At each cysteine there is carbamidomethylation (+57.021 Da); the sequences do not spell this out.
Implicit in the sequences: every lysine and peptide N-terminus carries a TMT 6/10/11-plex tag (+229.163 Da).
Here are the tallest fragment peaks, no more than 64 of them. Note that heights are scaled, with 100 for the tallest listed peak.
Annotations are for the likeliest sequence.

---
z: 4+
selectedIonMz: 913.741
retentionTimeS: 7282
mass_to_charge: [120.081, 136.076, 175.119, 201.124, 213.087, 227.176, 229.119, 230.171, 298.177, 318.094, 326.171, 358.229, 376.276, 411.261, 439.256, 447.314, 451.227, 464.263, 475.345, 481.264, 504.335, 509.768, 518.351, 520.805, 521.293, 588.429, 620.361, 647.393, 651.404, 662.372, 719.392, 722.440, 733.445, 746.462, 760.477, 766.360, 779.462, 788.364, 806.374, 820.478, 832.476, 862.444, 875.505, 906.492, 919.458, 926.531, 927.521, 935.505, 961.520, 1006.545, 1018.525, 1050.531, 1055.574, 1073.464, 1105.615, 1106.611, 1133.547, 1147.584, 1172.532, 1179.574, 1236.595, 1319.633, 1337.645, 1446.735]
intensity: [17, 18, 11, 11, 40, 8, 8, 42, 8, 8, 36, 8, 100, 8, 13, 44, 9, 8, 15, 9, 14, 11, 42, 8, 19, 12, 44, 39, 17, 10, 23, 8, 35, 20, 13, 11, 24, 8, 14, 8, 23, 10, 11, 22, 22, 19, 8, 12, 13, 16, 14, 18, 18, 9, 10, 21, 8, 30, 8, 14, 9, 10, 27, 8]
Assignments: y1 +K at 376.276, y2 +A at 447.314, y3 +A at 518.351, y4 +E at 647.393, y5 +V at 746.462, y6 +C at 906.492, y8 +SL at 1106.611, b2 +GA at 358.229, b3 +Y at 521.293, b4 +V at 620.361, b5 +L at 733.445, b6 +S at 820.478, b7 +D at 935.505, b8 +D at 1050.531, b9 +E at 1179.574, b10 +G at 1236.595, b11 +T at 1337.645, b11-H2O at 1319.633, int(LS) at 201.124, int(PD) at 213.087, int(LI) at 227.176, int(DL) at 229.119, int(SDD) at 318.094, int(PDL) at 326.171, int(PDLI) at 439.256, imm(Y) at 136.076, whole tag at 230.171
Possible identities: {"GAYVLSDDEGTPDLILLATGSEVSLCVEAAK": "highly likely"}
Mods: only the fixed ones; Elemental formula: C154[13C]8H265N35[15N]2O55S; Calculated monoisotopic mass: 3650.9007 Da; Explained intensity: 58%; Bonds covered: 17 of 30; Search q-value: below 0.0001; Neutral mass: 3650.935 Da

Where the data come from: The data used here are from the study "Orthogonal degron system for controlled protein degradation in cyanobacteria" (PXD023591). Taxon: Synechococcus elongatus PCC 7942 = FACHB-805. Recorded for this sample: strain: PCC 7942; method: TMT labelling, nanoLC-MS/MS Q Exactive HF-X, HCD DDA; mixed conditions: uninduced, 2 h induced, 4 h induced degron system (3 replicates each). Cleavage enzyme: trypsin.